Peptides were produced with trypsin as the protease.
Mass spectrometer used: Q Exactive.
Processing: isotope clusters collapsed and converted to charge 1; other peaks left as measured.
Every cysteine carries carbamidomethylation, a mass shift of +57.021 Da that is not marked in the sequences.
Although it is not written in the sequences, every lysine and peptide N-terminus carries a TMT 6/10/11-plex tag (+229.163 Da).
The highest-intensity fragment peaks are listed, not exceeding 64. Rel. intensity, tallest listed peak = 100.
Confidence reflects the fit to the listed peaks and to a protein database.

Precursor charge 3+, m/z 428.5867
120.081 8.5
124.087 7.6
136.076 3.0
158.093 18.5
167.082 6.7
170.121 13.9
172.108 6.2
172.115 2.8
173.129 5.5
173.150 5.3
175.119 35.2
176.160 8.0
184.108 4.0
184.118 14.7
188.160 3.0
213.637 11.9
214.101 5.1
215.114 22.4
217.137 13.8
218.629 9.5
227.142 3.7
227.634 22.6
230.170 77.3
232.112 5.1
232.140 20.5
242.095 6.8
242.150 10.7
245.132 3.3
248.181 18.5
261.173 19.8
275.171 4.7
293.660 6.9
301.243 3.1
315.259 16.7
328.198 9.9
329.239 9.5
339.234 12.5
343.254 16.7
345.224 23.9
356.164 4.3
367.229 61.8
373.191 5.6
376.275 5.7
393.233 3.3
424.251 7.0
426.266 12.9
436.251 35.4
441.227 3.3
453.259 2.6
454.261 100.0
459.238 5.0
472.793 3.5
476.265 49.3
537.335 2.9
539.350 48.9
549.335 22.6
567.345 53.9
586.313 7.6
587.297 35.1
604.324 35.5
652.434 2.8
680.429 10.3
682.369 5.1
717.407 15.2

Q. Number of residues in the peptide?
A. Residues: 9.

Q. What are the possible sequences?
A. HSLLQMLGR
Estimated confidence: 99%

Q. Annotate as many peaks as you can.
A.
b2	454.26
cleaved tag	230.17
b1	367.23
b3	567.35
y4	476.27
a3	539.35
y5	604.32
b2-H2O	436.25
y1	175.12
y5-NH3	587.30
y3	345.22
b2++	227.63
b3-H2O	549.34
y2-NH3	215.11
y2	232.14
y1-NH3	158.09
y6	717.41
b1++	184.12
internal ML-CO	217.14
a2	426.27
a1	339.23
internal LQ	242.15
b4	680.43
y3-NH3	328.20
b2-H2O++	218.63
internal LQM	373.19
y4-NH3	459.24
b3-H2O++	275.17
internal ML	245.13
a4	652.43

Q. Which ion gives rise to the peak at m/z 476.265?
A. At m/z 476.265: y4, corresponding to the last 4 residues (MLGR), charge 1+.

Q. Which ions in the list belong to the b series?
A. b1, b2, b3 and b4.

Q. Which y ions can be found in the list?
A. y1, y2, y3, y4, y5 and y6.

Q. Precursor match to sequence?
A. Compared with the calculated m/z (428.5867), the error amounts to 0.0 ppm.